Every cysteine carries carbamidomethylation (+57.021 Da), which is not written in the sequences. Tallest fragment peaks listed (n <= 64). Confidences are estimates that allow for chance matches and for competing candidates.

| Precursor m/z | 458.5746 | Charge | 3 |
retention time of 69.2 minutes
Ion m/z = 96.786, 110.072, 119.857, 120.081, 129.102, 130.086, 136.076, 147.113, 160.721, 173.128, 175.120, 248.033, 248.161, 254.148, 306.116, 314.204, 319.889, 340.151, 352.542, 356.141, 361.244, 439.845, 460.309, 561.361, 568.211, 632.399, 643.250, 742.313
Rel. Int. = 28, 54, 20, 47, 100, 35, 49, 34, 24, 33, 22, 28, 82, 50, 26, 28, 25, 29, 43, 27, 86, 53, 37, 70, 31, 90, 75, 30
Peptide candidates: {"EGHFDGVATVLTK": "very strong, 99%"}
Chemical formula: C61H96N16O20; Theoretical neutral mass: 1372.6987 Da; Precursor error: +2.4 ppm; Cleavages seen: 7 of 12; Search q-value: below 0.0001; From protein: Pantothenate synthetase (panC, A0ABM5LXR5); Protein positions: 122-134; Observed mass: 1372.702 Da
Peak labels: y1 at 147.113, y2 at 248.161, y3 at 361.244, y4 at 460.309, y5 at 561.361, y6 at 632.399, b6 at 643.250, b7 at 742.313, y1-H2O at 129.102, y1-NH3 at 130.086, b3-H2O at 306.116, b5-H2O at 568.211, Imm-H at 110.072, Imm-F at 120.081

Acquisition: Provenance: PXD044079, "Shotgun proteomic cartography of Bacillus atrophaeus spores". The sample was prepared from Bacillus atrophaeus ATCC 9372. The sample was digested using trypsin. Instrument of acquisition: Q Exactive HF.